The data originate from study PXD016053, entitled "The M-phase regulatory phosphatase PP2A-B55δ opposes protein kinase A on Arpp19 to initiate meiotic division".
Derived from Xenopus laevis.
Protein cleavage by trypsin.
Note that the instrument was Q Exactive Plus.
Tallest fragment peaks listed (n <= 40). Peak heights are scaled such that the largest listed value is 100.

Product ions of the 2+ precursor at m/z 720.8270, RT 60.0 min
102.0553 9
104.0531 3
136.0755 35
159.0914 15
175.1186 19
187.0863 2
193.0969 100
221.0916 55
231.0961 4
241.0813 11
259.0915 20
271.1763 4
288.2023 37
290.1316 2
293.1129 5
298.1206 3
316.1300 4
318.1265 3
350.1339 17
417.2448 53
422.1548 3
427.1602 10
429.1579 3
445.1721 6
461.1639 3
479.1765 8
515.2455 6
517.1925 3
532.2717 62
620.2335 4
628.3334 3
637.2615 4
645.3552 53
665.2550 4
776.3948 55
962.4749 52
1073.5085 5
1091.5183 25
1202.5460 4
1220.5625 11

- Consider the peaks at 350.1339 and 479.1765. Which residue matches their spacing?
  Spacing 129.0426 -> glutamate (E), residue mass 129.0426.

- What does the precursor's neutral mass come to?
  Using (m/z − 1.00728) × 2, the mass is 1439.639 Da.

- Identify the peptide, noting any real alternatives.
  1) GYEEWMLN[+0.9840]EIR, very strong

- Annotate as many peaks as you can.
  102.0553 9 immonium E
104.0531 3 immonium M
136.0755 35 immonium Y
159.0914 15 immonium W
175.1186 19 y1
187.0863 2 ?
193.0969 100 a2
221.0916 55 b2
231.0961 4 EE-CO internal
241.0813 11 EE-H2O internal
259.0915 20 EE internal
271.1763 4 y2-NH3
288.2023 37 y2
290.1316 2 WM-CO internal
293.1129 5 YE internal
298.1206 3 EW-H2O internal
316.1300 4 EW internal
318.1265 3 WM internal
350.1339 17 b3
417.2448 53 y3
422.1548 3 YEE internal
427.1602 10 EEW-H2O internal
429.1579 3 ?
445.1721 6 EEW internal
461.1639 3 b4-H2O
479.1765 8 b4
515.2455 6 y4-NH3
517.1925 3 ?
532.2717 62 y4
620.2335 4 ?
628.3334 3 y5-NH3
637.2615 4 a5
645.3552 53 y5
665.2550 4 b5
776.3948 55 y6
962.4749 52 y7
1073.5085 5 y8-H2O
1091.5183 25 y8
1202.5460 4 y9-H2O
1220.5625 11 y9

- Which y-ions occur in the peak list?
  y1, y2, y3, y4, y5, y6, y7, y8 and y9.

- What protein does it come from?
  Uncharacterized protein LOC431885 isoform X1 (actn1.S, A0A8J0TMH9), residues 375 to 385; the same sequence is also encoded elsewhere (other genes: 3).